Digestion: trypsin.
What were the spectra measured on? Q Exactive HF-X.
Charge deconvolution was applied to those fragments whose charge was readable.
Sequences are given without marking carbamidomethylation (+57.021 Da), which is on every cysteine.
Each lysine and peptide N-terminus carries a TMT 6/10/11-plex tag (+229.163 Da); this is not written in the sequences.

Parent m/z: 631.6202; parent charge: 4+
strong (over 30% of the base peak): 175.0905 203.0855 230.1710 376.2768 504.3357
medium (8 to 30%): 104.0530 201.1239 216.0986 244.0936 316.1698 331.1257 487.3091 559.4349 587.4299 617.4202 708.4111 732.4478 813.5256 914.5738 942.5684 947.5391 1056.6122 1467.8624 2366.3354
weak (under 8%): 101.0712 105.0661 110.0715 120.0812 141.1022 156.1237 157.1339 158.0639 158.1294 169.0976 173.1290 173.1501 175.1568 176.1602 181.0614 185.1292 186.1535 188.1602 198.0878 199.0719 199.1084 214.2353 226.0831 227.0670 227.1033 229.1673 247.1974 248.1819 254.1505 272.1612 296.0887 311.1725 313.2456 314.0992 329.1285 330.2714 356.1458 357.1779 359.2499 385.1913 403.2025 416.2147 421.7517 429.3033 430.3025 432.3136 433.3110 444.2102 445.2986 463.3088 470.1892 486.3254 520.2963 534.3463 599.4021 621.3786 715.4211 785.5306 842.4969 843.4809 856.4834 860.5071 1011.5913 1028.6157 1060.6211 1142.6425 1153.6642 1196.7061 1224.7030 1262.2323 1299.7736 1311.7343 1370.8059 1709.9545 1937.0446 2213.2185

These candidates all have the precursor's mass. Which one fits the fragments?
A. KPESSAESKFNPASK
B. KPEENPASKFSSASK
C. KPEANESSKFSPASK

B, which is KPEENPASKFSSASK. Series b and y, matched ions: 6 for A, 16 for B and 6 for C.

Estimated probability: 99%
Fragment matches:
120.08	immonium F
230.17	tag ion
356.15	internal PEE
359.25	y1-NH3
376.28	y1
445.30	y2-H2O
463.31	y2
470.19	internal PEEN
520.30	b5-NH3^2
534.35	y3
559.43	a1
587.43	b1
621.38	y4
708.41	y5
785.53	a3
813.53	b3
914.57	a4
942.57	b4
1028.62	a5
1056.61	b5
1153.66	b6
1196.71	a7
1224.70	b7
1262.23	prec^2
1299.77	y8
1311.73	b8
1370.81	y9
1467.86	y10
1937.04	y14